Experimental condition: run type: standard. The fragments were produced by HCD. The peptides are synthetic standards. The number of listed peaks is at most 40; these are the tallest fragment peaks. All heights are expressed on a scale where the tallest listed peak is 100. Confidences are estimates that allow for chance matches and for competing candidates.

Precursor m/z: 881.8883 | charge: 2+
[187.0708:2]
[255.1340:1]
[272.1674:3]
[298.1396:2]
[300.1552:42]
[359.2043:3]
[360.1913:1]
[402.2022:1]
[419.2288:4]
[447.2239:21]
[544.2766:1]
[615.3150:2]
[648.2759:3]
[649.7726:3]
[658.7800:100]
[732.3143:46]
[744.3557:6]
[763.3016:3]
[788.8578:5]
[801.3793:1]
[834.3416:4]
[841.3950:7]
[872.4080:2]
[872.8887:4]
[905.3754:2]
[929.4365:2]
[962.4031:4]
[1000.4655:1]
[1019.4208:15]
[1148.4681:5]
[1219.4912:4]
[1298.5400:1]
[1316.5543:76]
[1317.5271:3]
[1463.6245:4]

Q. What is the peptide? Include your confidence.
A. {"DALFPAEGGAADC[Carbamidomethyl]ESPR": "99%"}

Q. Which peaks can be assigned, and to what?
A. 359.2043 y3; 648.2759 y5; 763.3016 y6; 834.3416 y7; 905.3754 y8; 962.4031 y9; 1019.4208 y10; 1148.4681 y11; 1219.4912 y12; 1316.5543 y13; 658.7800 y13²⁺; 1463.6245 y14; 732.3143 y14²⁺; 788.8578 y15²⁺; 187.0708 b2; 300.1552 b3; 447.2239 b4; 544.2766 b5; 615.3150 b6; 744.3557 b7; 801.3793 b8; 929.4365 b10; 1000.4655 b11; 1298.5400 y13-H2O; 649.7726 y13-H2O²⁺; 419.2288 a4; 872.8887 parent-H2O²⁺; 298.1396 int PAE

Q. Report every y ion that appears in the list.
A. y3, y5, y6, y7, y8, y9, y10, y11, y12, y13, y14 and y15.